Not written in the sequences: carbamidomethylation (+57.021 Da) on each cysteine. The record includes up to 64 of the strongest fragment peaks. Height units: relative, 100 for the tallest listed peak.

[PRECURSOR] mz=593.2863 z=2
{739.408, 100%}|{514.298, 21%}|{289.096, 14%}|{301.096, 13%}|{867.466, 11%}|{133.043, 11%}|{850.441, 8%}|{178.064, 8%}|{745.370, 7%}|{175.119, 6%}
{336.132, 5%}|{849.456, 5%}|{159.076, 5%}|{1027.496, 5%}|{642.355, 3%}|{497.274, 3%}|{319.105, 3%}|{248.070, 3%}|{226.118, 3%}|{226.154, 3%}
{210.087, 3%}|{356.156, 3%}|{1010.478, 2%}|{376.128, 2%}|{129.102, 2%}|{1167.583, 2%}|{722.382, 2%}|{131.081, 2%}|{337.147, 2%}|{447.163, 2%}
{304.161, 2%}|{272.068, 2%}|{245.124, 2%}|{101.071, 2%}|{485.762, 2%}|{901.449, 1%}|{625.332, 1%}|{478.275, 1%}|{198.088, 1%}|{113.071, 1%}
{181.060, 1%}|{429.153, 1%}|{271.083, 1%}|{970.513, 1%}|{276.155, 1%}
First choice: ASCQPQPLER (confident)
Elemental formula: C48H80N16O17S | Share of listed intensity explained: 82% | Bonds covered: 7 of 9
Identified fragments: 175.12 [y1], 304.16 [y2], 514.30 [y4], 642.36 [y5], 739.41 [y6], 867.47 [y7], 1027.50 [y8], 159.08 [b2], 319.11 [b3], 447.16 [b4], 497.27 [y4-NH3], 625.33 [y5-NH3], 722.38 [y6-NH3], 849.46 [y7-H2O], 850.44 [y7-NH3], 1010.48 [y8-NH3], 301.10 [b3-H2O], 429.15 [b4-H2O], 131.08 [a2], 226.12 [internal-QP], 248.07 [internal-SC], 289.10 [internal-CQ], 376.13 [internal-SCQ], 101.07 [imm Q], 133.04 [imm C(cam)]

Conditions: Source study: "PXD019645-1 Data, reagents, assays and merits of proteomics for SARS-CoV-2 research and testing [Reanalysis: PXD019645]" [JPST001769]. The digest was prepared with trypsin. Instrument: Orbitrap Fusion Lumos.